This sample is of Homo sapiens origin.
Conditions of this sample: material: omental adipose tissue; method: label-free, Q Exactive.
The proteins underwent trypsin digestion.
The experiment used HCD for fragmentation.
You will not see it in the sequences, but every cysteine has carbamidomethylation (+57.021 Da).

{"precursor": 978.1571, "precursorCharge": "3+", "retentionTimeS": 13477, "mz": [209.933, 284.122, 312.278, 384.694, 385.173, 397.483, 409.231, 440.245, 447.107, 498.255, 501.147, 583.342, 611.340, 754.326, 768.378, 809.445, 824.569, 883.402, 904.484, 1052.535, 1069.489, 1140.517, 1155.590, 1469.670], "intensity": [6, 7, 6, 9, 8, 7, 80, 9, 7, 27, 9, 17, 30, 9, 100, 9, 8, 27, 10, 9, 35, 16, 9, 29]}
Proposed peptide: LPDTALPTLQN(deam)GAAVTDLAWDPFDPHR
Confidence: tentative, 55%
Not ruled out: LPDTALPTLQNGAAVTDLAWDPFDPHR with an M+1 precursor (doubtful, 30%); LPDTALPTLQ(deam)NGAAVTDLAWDPFDPHR (doubtful, 5%)
Species: Homo sapiens; Precursor neutral mass: 2931.449 Da
Assignments, assuming the first:
- 409.231: y3
- 768.378: y6
- 384.694: y6²⁺
- 883.402: y7
- 1069.489: y8
- 1140.517: y9
- 1469.670: y12
- 498.255: b5
- 611.340: b6
- 809.445: b8
- 583.342: a6
- 385.173: internal-PDTA